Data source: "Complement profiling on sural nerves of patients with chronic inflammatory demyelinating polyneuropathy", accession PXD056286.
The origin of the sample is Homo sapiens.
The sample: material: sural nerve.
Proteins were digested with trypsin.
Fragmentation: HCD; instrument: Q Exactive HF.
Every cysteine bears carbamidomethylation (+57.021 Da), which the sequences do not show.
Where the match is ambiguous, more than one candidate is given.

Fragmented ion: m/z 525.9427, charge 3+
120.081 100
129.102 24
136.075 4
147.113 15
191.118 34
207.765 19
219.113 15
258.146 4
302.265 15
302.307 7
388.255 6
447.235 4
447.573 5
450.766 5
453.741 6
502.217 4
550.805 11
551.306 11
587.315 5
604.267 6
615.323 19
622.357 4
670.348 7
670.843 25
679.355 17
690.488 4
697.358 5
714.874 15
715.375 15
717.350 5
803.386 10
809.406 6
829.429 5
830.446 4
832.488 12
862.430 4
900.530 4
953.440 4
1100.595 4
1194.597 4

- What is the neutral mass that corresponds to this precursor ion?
  Evaluating 3 × (m/z − 1.00728) gives 1574.806 Da.

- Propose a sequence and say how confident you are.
  1) FAQEAEAARVDLQK [0.99]

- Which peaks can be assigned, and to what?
  immonium F at 120.081, y1-H2O+ at 129.102, y1+ at 147.113, a2+ at 191.118, b2+ at 219.113, y2-NH3+ at 258.146, y3+ at 388.255, y8++ at 450.766, y10++ at 550.805, y10++ 13C at 551.306, y11++ at 615.323, y12-H2O++ at 670.348, y12-NH3++ at 670.843, y12++ at 679.355, y13++ at 714.874, y13++ 13C at 715.375, y8+ at 900.530, y10+ at 1100.595

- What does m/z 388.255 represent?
  The ion observed at m/z 388.255 is y3+. It represents the last 3 residues (LQK), charge 1+.

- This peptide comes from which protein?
  Neurofilament heavy polypeptide (NEFH, P12036), residues 205 to 218.

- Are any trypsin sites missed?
  Yes: after R9 (1 in all).